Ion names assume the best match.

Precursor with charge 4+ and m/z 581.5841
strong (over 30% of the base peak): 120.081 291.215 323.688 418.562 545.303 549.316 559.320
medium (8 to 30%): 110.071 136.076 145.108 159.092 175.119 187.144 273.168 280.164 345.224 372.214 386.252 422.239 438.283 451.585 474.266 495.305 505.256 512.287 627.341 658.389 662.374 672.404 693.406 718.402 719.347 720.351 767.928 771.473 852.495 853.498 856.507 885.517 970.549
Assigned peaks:
| m/z | ion |
|---|---|
| 175.119 | y1 |
| 345.224 | y3 |
| 474.266 | y4 |
| 545.303 | y5 |
| 658.389 | y6 |
| 771.473 | y7 |
| 273.168 | b1 |
| 386.252 | b2 |
| 627.341 | b8++ |
| 418.562 | b8+++ |
| 451.585 | b9+++ |
| 767.928 | b11-H2O++ |
| 110.071 | Imm-H |
| 145.108 | whole tag |
What it could be:
* [iTRAQ4plex]-QLLDDHK[iTRAQ4plex]DVVTLLAEGLR [0.99]
Modifications: an iTRAQ 4-plex tag on the N-terminus and an iTRAQ 4-plex tag on K7
Chemical formula: C97[13C]6H175N27[15N]2O31
Mass error: -3.3 ppm
Backbone bonds with an ion: 10 of 17
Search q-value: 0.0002
Protein match: Branched-chain alpha-ketoacid dehydrogenase kinase (Bckdk, O55028)
Location: 157-174
Order taken from the database: L3-D8, V10-T11, G16-L17

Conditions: The sample was sourced from Mus musculus. Digested with trypsin. The instrument was Q Exactive.